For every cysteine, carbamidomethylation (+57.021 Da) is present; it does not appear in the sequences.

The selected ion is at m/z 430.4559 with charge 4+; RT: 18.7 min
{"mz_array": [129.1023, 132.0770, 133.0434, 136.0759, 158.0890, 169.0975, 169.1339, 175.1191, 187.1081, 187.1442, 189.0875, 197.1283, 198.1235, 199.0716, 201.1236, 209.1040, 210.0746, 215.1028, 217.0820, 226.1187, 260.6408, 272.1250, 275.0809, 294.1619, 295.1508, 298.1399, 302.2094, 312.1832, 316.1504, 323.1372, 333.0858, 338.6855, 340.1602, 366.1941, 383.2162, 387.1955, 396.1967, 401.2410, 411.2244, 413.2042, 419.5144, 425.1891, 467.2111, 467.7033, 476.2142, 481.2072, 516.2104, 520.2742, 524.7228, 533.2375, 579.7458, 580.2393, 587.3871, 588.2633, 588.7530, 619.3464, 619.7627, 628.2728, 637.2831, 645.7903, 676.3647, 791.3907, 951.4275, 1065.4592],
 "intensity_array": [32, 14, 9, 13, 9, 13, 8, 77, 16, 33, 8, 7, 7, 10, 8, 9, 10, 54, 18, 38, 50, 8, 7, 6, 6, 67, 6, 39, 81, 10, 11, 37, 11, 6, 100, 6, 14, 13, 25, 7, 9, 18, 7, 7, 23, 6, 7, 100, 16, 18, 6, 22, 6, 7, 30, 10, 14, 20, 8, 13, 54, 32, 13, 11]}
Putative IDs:
* VDTLPQNCDGVHAHR (confidence 99%)
Modified residues: only the fixed ones | Precursor mass error: -0.6 ppm | Matched intensity: 75% | Cleavages seen: 11 of 14 | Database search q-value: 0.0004 | Observed mass: 1717.794 Da | Order not fixed by the main ion series: V1-D2, P5-Q6, A13-H14
Peaks accounted for: 383.2162 y3; 520.2742 y4; 316.1504 b3; 175.1191 y1; 298.1399 b3-H2O; 676.3647 y6; 215.1028 b2; 260.6408 y4++; 226.1187 internal PQ; 338.6855 y6++; 791.3907 y7; 588.7530 y10-NH3++; 411.2244 b4-H2O; 476.2142 y8++; 533.2375 y9++; 217.0820 internal DT; 187.1081 a2; 524.7228 y9-NH3++; 396.1967 y7++; 645.7903 y11++; 951.4275 y8; 333.0858 internal CDG; 1065.4592 y9; 340.1602 internal PQN; 199.0716 internal DT-H2O; 619.3464 y5; 209.1040 internal HA; 133.0434 imm C(cam); 189.0875 internal DT-CO; 637.2831 y11-NH3++; 272.1250 internal DGV; 588.2633 y10-H2O++; 467.7033 y8-NH3++; 275.0809 internal NC; 467.2111 y8-H2O++; 198.1235 internal PQ-CO; 295.1508 y2-NH3; 387.1955 y7-H2O++

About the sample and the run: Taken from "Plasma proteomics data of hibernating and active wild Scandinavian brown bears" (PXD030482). The sample was taken from Ursus arctos arctos. Recorded for this sample: material: blood plasma (EDTA); extract: 50K MWCO filter permeate. The proteins had been digested by trypsin. Instrument and fragmentation method: Q Exactive HF, HCD.